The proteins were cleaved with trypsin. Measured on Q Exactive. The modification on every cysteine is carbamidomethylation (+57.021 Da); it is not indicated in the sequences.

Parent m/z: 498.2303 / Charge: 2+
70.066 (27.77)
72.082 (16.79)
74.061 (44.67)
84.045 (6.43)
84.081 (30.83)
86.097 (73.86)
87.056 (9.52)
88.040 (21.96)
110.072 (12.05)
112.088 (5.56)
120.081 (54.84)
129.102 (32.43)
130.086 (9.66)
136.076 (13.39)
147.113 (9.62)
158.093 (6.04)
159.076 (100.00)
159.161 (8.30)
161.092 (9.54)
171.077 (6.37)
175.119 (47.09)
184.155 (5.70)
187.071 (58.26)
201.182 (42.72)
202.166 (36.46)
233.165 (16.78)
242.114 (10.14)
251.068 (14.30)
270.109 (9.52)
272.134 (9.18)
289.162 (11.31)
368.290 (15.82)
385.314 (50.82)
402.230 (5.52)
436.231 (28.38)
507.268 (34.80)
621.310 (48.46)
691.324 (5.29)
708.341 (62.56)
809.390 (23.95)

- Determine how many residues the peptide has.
  Number of residues: 9.

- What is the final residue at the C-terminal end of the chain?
  R (arginine).

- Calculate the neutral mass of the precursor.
  (m/z − 1.00728) × 2 = 994.446 Da.

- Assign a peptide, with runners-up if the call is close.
  DATSNAFNR
Confidence: very high, 99%
Alternative assignments: -

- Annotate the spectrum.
  * 159.076 = a2
* 708.341 = y6
* 187.071 = b2
* 120.081 = imm F
* 621.310 = y5
* 175.119 = y1
* 74.061 = imm T
* 507.268 = y4
* 436.231 = y3
* 809.390 = y7
* 88.040 = a1
* 289.162 = y2
* 87.056 = imm N
* 270.109 = b3-H2O
* 272.134 = y2-NH3
* 158.093 = y1-NH3
* 112.088 = imm R-NH3

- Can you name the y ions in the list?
  y1, y2, y3, y4, y5, y6 and y7.